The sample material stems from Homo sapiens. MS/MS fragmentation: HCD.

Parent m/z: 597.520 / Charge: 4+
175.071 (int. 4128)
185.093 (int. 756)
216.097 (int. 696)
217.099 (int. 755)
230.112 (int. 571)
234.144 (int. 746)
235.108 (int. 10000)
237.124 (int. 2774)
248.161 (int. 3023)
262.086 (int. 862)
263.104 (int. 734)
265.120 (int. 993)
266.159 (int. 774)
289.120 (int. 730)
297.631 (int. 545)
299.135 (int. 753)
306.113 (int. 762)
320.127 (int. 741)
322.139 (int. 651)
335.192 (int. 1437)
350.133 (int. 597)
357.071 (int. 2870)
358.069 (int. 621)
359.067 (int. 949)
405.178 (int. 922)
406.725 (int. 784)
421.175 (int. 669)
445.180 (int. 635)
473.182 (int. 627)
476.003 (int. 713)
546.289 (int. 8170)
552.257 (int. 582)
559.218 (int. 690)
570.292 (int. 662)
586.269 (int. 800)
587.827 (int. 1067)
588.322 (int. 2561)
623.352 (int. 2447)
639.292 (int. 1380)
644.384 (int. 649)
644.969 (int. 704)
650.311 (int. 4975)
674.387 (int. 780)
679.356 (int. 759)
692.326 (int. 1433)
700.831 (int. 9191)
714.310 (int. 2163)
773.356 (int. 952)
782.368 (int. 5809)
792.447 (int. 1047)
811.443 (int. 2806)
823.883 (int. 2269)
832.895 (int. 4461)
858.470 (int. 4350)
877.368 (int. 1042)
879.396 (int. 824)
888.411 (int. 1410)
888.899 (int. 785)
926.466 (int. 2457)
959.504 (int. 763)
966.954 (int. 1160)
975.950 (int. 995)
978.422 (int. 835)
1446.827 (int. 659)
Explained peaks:
  248.161 y2 +TK
  546.289 y5 +PSN
  674.387 y6 +K
  811.443 y7 +H
  926.466 y8 +D
  570.292 y10++ +NV
  650.311 y11++ +C[Carbamidomethyl]
  700.831 y12++ +T
  782.368 y13++ +Y
  832.895 y14++ +T
  975.950 y17++ +GTQ
  175.071 b2 +SS
  692.326 y12-NH3++
  773.356 y13-H2O++
  823.883 y14-H2O++
  888.411 y15-NH3++
  966.954 y17-H2O++
  185.093 int. PS
  216.097 int. NT
  230.112 int. TQ
  235.108 int. N[Deamidated]F-CO
  237.124 int. TY-CO
  262.086 int. TC[Carbamidomethyl]
  263.104 int. N[Deamidated]F
  265.120 int. TY
  266.159 int. HK
  299.135 int. PSN
  320.127 int. N[Deamidated]FG
  350.133 int. SN[Deamidated]F
  421.175 int. N[Deamidated]FGT
Best match: SSN[Deamidated]FGTQTYTC[Carbamidomethyl]NVDHKPSNTK
Confidence: 0.75
Next best: SSNFGTQ[Deamidated]TYTC[Carbamidomethyl]NVDHKPSNTK (0.15); SSNFGTQTYTC[Carbamidomethyl]NVDHKPSNTK with an M+1 precursor (0.10)
Taxon: Homo sapiens